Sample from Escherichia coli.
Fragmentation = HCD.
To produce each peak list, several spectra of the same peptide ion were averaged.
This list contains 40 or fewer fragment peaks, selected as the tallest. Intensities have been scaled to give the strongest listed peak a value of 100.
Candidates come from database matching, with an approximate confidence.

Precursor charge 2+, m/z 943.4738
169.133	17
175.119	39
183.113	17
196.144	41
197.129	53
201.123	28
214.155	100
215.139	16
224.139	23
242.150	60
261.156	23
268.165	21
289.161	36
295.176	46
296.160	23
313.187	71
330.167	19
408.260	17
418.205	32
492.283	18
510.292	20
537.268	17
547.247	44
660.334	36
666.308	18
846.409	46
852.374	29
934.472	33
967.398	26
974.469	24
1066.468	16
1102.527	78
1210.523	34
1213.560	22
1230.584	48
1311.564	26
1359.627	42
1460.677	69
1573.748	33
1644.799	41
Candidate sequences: {"QIALTEQGAQWLEENR": "99%"}
Elemental formula: C81H128N24O28 | Explained intensity: 75% | Protein: Transcriptional regulator YqjI (yqjI, P64588) | Protein's organism: Escherichia coli | Stretches of unproven order: Q1-I2, G8-A9
Annotated peaks:
| m/z | ion |
|---|---|
| 175.119 | y1+ |
| 197.129 | LT-H2O internal |
| 214.155 | a2+ |
| 215.139 | LT internal |
| 224.139 | b2-H2O+ |
| 242.150 | b2+ |
| 289.161 | y2+ |
| 295.176 | b3-H2O+ |
| 296.160 | b3-NH3+ |
| 313.187 | b3+ |
| 408.260 | b4-H2O+ |
| 418.205 | y3+ |
| 510.292 | b5-NH3+ |
| 547.247 | y4+ |
| 660.334 | y5+ |
| 846.409 | y6+ |
| 934.472 | precursor-H2O++ |
| 974.469 | y7+ |
| 1102.527 | y9+ |
| 1213.560 | y10-NH3+ |
| 1230.584 | y10+ |
| 1359.627 | y11+ |
| 1460.677 | y12+ |
| 1573.748 | y13+ |
| 1644.799 | y14+ |